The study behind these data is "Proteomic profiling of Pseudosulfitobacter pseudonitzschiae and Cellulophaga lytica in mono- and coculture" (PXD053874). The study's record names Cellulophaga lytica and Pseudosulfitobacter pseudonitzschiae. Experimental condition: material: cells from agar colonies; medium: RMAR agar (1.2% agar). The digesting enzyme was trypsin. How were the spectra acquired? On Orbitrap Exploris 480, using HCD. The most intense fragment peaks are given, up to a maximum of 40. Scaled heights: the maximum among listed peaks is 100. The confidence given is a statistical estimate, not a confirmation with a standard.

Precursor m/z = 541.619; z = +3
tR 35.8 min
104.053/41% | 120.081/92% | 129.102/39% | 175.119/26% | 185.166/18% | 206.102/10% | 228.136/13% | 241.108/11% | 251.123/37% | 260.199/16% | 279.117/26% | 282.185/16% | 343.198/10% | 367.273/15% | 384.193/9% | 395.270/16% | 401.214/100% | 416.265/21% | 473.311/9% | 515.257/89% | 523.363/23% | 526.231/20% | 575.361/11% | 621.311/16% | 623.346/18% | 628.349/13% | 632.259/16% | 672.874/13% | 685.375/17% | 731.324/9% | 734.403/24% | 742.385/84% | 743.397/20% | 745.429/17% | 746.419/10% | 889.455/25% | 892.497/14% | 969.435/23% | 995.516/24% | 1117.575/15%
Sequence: MFVKDIFGGLNPER - 99%
Modified residues: none | Formula: C74H115N19O20S | Calculated mass: 1621.8286 Da | Species: Cellulophaga lytica | Measured neutral mass: 1621.835 Da
Marked peaks:
104.053/41% [Imm-M] | 120.081/92% [Imm-F] | 129.102/39% [?] | 175.119/26% [y1] | 185.166/18% [?] | 206.102/10% [?] | 228.136/13% [LN internal] | 241.108/11% [?] | 251.123/37% [a2] | 260.199/16% [?] | 279.117/26% [b2] | 282.185/16% [?] | 343.198/10% [VKD internal] | 367.273/15% [?] | 384.193/9% [y3-17] | 395.270/16% [?] | 401.214/100% [y3] | 416.265/21% [?] | 473.311/9% [?] | 515.257/89% [y4] | 523.363/23% [?] | 526.231/20% [?] | 575.361/11% [?] | 621.311/16% [b5] | 623.346/18% [y11^2+] | 628.349/13% [y5] | 632.259/16% [?] | 672.874/13% [y12^2+] | 685.375/17% [y6] | 731.324/9% [?] | 734.403/24% [b6] | 742.385/84% [y7] | 743.397/20% [?] | 745.429/17% [?] | 746.419/10% [y13^2+] | 889.455/25% [y8] | 892.497/14% [?] | 969.435/23% [?] | 995.516/24% [b9] | 1117.575/15% [y10]
Likely also present: HFSEMVFDTIIQR (3+, m/z 541.61): y3 at 416.27 | b5 at 632.26 | b6 at 731.32 | y6 at 745.43 | y7 at 892.50